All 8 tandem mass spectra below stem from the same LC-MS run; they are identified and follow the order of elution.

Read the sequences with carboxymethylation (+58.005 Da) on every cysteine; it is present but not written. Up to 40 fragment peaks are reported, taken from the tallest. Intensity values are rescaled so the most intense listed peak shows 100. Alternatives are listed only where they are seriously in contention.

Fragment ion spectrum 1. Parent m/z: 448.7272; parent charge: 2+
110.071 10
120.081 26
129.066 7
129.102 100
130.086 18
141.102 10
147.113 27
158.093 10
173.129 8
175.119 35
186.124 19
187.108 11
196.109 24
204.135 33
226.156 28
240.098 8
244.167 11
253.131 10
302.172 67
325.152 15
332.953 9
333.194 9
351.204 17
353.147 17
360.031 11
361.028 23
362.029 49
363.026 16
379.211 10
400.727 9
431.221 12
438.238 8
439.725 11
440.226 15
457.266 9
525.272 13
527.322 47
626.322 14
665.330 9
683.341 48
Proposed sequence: KGDANTYK [fairly confident]
Mass error: -0.1 ppm
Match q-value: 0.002
Protein: Kelch repeat and BTB domain-containing protein 4 (KBTBD4, Q9NVX7)
Location: 501-508
Annotated peaks:
129.102: y1-18
147.113: y1
186.124: b2
130.086: y1-17
525.272: y4
439.725: p-18^2

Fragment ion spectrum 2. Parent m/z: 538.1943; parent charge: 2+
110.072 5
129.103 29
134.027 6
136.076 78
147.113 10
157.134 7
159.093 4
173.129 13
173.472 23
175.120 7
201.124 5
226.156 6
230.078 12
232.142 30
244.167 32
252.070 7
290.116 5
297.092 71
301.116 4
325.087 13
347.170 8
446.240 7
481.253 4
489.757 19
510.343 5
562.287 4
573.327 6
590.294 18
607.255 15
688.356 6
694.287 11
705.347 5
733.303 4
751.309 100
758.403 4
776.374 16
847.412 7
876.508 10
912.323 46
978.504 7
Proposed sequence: YCGSCVDGR [confident]
Mass error: -0.6 ppm
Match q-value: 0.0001
Protein: CCN family member 1 (CCN1, O00622)
Location: 313-321
Annotated peaks:
751.309: y7
136.076: imm(Y)
297.092: a2
912.323: y8
232.142: y2
607.255: y5
325.087: b2
694.287: y6
347.170: y3
175.120: y1
446.240: y4
733.303: y7-18
Likely co-fragmented peptide: DGGAWGTEQR (2+, m/z 538.74): b3 230.078, b4 301.116, y5 590.294, y6 776.374, y7 847.412

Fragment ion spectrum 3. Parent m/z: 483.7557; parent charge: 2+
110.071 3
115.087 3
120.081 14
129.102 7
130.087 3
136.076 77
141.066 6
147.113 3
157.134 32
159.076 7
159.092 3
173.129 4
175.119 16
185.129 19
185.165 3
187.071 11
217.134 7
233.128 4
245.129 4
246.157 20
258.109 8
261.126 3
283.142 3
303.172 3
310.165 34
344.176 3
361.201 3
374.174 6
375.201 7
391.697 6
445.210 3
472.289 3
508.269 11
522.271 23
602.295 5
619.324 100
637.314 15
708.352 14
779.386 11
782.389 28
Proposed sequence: ALYPFEAR [confident]
Mass error: -0.2 ppm
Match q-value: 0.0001
Protein: Intersectin-2 (ITSN2, Q9NZM3)
Location: 764-771
Annotated peaks:
619.324: y5
136.076: imm(Y)
310.165: y5^2
157.134: a2
782.389: y6
522.271: y4
246.157: y2
185.129: b2
175.119: y1
120.081: imm(F)
217.134: int PF-28
375.201: y3
391.697: y6^2
374.174: int PFE
602.295: y5-17
233.128: int YP-28
245.129: int PF
445.210: int PFEA
261.126: int YP

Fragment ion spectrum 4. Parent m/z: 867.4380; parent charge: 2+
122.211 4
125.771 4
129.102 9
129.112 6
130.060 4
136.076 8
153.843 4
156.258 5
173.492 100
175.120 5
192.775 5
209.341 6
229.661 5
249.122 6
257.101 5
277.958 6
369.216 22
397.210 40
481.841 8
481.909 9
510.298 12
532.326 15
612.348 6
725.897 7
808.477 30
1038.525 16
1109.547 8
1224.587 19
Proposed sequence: [Gln->pyro-Glu]-QTALLDADDPVSQLHK [fairly confident]
Mass error: -1.0 ppm
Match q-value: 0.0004
Protein: Recombining binding protein suppressor of hairless (RBPJ, Q06330)
Location: 270-285
Annotated peaks:
397.210: b4
808.477: y7
369.216: a4
1224.587: y11
1038.525: y9
510.298: b5
129.102: y1-18
1109.547: y10
612.348: y5

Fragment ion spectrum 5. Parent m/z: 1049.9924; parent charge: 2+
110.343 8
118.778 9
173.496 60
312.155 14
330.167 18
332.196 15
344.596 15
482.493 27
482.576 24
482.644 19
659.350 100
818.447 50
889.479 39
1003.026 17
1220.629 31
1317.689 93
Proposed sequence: LDTFCGSPPYAAPELFQGK [fairly confident]
Mass error: -0.7 ppm
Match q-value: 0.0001
Annotated peaks:
659.350: y12^2
1317.689: y12
818.447: y7
889.479: y8
1220.629: y11
330.167: b3
332.196: y3
312.155: b3-18

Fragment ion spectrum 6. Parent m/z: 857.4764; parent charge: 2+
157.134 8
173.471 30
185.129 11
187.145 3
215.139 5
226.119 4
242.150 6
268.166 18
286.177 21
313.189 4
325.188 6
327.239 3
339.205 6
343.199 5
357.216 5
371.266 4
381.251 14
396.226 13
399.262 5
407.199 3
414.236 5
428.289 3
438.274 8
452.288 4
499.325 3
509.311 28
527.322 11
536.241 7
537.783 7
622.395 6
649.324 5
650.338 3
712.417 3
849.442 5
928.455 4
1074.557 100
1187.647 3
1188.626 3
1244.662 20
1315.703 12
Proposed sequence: AITIAGIPQSIIECVK [confident]
Mass error: -0.0 ppm
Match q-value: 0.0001
Protein: Poly(rC)-binding protein 2 (PCBP2, Q15366)
Location: 145-160
Annotated peaks:
1074.557: y9
509.311: b6-18
286.177: b3
1244.662: y11
268.166: b3-18
381.251: b4-18
396.226: int GIPQ
1315.703: y12
527.322: b6
185.129: b2
157.134: a2
536.241: y4
537.783: y9^2
242.150: int IAG
622.395: b7-18
339.205: int IPQ
215.139: int IT
343.199: int TIAG
849.442: y7
649.324: y5
399.262: b4
226.119: int PQ
371.266: a4
452.288: b5-18
1187.647: y10
187.145: int IT-28
499.325: a6
407.199: y3

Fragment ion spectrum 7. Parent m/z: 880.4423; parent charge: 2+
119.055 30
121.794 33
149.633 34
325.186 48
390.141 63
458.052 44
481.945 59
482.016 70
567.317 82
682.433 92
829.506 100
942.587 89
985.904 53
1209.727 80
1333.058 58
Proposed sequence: LCDCPGLIFPSLLPR [fairly confident]
Mass error: +0.9 ppm
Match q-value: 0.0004
Protein: Guanine nucleotide-binding protein-like 1 (GNL1, P36915)
Location: 409-423
Annotated peaks:
829.506: y7
682.433: y6
942.587: y8
1209.727: y11

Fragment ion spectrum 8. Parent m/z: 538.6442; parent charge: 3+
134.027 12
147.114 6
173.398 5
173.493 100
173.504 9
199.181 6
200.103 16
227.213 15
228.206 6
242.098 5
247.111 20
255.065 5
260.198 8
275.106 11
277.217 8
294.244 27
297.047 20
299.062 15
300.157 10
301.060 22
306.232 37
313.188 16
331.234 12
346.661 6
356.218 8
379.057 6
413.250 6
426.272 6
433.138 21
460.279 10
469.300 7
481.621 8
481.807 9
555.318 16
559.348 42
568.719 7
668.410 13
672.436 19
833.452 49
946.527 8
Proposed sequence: AQIIELLCIVEALK [confident]
Mass error: -0.1 ppm
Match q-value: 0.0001
Protein: CD2-associated protein (CD2AP, Q9Y5K6)
Location: 588-601
Annotated peaks:
833.452: y7
559.348: y5
672.436: y6
313.188: b3
555.318: b5
200.103: b2
668.410: b6
331.234: y3
300.157: int VEA
460.279: y4
260.198: y2
946.527: y8
356.218: int IIE
426.272: b4
147.114: y1

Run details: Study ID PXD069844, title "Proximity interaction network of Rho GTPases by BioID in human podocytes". Organism(s): Homo sapiens. Sample details: material: immortalized podocytes, streptavidin pulldown; treatment: BioID bait Cdc42; genotype: wild type. The protein sample was treated with trypsin for digestion. Instrument used: Orbitrap Fusion.